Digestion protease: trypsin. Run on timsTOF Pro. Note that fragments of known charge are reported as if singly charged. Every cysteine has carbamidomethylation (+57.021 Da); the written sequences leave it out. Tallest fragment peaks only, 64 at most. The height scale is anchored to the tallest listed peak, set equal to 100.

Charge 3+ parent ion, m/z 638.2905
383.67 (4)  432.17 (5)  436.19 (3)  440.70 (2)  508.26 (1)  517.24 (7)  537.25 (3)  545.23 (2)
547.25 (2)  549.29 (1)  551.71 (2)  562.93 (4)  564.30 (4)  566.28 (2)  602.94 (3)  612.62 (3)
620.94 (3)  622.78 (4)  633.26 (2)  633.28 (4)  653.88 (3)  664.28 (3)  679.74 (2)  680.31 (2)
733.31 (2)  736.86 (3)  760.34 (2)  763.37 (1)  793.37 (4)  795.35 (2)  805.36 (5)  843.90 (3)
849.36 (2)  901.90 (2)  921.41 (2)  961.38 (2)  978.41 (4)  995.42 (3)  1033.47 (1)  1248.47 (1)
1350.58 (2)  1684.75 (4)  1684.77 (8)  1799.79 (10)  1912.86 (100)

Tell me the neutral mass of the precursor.
A neutral mass of 1911.850 Da follows from (m/z − 1.00728) × 3.

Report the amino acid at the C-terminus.
R, that is, arginine.

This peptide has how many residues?
Residues: 15.

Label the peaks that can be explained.
y(3) (436.19) | y(4) (564.30) | y(6) (793.37) | y(7) 2+ (440.70) | y(8) (995.42) | y(13) (1684.75) | y(14) (1799.79) | b(6) (805.36) | b(8) (1033.47) | b(8) 2+ (517.24) | y(8)-NH3 (978.41) | precursor (1912.86) | int. DCR (432.17)

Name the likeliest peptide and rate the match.
1) IDCRPYLDSNDKCTR: 99%

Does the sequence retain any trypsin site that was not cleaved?
Yes, 1; the enzyme did not cut after K12.